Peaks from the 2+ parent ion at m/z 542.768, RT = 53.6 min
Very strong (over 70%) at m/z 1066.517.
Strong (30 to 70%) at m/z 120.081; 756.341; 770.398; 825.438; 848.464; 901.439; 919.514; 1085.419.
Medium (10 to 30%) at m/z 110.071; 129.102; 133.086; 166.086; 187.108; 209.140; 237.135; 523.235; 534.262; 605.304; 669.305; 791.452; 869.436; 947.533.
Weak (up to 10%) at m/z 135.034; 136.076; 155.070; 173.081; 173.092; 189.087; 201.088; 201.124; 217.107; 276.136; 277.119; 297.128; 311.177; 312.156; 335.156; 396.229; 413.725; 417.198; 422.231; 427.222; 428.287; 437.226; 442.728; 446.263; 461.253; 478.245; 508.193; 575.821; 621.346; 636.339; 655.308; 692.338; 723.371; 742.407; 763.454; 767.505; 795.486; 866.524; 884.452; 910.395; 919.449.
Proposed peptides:
* EAKTRMAMF [confident, 99%]
Matched intensity: 22% | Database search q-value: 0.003 | Neutral mass: 1083.521 Da
Labelled peaks: 166.09 (y1) | 297.13 (y2) | 655.31 (y5) | 884.45 (y7) | 442.73 (y7++) | 478.25 (y8++) | 201.09 (b2) | 919.45 (b8) | 312.16 (b3-NH3) | 770.40 (b7-H2O) | 901.44 (b8-H2O) | 173.09 (a2) | 534.26 (precursor-NH3++) | 120.08 (immonium F)

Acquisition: Sample source (organism): Homo sapiens. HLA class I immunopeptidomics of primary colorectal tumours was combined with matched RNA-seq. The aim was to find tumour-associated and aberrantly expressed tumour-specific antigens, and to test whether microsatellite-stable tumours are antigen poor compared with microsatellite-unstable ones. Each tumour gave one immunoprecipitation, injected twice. The sample: material: primary tumor tissue (colon); clinical group: colorectal adenocarcinoma; extract: HLA class I peptides (W6/32 immunoprecipitation). Peptides analyzed as is, no protease digest. Source instrument: Orbitrap Ascend.